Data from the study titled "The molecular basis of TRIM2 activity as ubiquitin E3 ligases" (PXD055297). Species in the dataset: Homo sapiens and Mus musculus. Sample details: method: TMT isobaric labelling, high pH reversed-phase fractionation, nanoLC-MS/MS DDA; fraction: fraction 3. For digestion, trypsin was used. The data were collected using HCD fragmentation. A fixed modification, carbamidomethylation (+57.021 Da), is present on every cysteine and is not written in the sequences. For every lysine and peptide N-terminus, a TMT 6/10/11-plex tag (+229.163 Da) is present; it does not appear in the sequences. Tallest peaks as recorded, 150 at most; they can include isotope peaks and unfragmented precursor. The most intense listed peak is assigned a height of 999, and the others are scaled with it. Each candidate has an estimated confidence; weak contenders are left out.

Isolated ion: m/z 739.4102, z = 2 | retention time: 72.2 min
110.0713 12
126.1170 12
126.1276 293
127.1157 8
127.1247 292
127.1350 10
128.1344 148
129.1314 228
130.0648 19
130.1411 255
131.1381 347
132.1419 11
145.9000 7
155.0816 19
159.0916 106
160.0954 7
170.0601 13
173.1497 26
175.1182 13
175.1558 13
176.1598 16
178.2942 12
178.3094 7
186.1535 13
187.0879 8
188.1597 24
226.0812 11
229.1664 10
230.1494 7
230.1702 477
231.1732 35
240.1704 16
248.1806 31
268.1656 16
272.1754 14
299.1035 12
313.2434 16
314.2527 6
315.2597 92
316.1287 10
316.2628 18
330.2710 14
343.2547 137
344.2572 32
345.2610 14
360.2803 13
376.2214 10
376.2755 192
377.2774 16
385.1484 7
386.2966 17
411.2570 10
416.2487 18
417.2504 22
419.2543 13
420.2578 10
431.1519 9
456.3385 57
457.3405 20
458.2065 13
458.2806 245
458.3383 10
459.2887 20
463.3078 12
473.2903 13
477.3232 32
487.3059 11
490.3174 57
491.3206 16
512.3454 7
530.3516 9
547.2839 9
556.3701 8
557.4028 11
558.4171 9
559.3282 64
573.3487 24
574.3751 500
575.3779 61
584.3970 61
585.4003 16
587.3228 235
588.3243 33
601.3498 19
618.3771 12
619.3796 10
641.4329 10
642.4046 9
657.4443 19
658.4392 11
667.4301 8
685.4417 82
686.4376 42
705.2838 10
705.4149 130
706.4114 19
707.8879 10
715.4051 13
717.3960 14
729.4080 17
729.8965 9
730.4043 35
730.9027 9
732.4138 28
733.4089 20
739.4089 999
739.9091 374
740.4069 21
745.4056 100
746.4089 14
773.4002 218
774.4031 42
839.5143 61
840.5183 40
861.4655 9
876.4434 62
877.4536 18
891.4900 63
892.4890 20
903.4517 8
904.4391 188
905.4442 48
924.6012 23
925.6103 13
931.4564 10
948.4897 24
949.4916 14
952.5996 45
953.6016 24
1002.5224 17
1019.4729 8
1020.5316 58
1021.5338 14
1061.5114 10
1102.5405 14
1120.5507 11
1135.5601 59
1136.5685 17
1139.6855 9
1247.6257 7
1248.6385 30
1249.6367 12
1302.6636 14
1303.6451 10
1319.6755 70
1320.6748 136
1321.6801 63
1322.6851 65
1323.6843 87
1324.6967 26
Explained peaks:
m/z 376.28: y1 +K
m/z 477.32: y2 +T
m/z 574.38: y3 +P
m/z 705.41: y4 +M
m/z 891.49: y5 +W
m/z 1020.53: y6 +E
m/z 1135.56: y7 +D
m/z 343.25: b1 +L
m/z 458.28: b2 +D
m/z 587.32: b3 +E
m/z 773.40: b4 +W
m/z 904.44: b5 +M
m/z 1102.54: b7 +PT
m/z 556.37: y3-H2O
m/z 1002.52: y6-H2O
m/z 315.26: a1
m/z 559.33: a3
m/z 745.41: a4
m/z 876.44: a5
m/z 730.40: precursor-H2O(2+)
m/z 739.41: precursor(2+)
m/z 316.13: int EW
m/z 431.15: int DEW
m/z 159.09: W immonium
m/z 230.17: intact tag
m/z 126.12: reporter
m/z 126.13: reporter
m/z 127.12: reporter
m/z 127.14: reporter
m/z 128.13: reporter
m/z 129.13: reporter
m/z 130.14: reporter
m/z 131.14: reporter
m/z 132.14: reporter M+1
m/z 160.10: W immonium M+1
m/z 231.17: intact tag M+1
m/z 316.26: a1 M+1
m/z 344.26: b1 M+1
m/z 345.26: b1 M+2
m/z 377.28: y1 M+1
m/z 459.29: b2 M+1
m/z 575.38: y3 M+1
m/z 588.32: b3 M+1
m/z 730.90: precursor-H2O(2+) M+1
m/z 739.91: precursor(2+) M+1
m/z 740.41: precursor(2+) M+2
m/z 746.41: a4 M+1
m/z 774.40: b4 M+1
m/z 877.45: a5 M+1
m/z 892.49: y5 M+1
m/z 905.44: b5 M+1
m/z 1021.53: y6 M+1
m/z 1136.57: y7 M+1
Interpretation: LDEWMPTK
Chance of being right: 0.99
Alternative assignments: -
Formula: C62[13C]8H110N12[15N]2O18S
Theoretical neutral mass: 1476.8052 Da
Matched intensity: 76%
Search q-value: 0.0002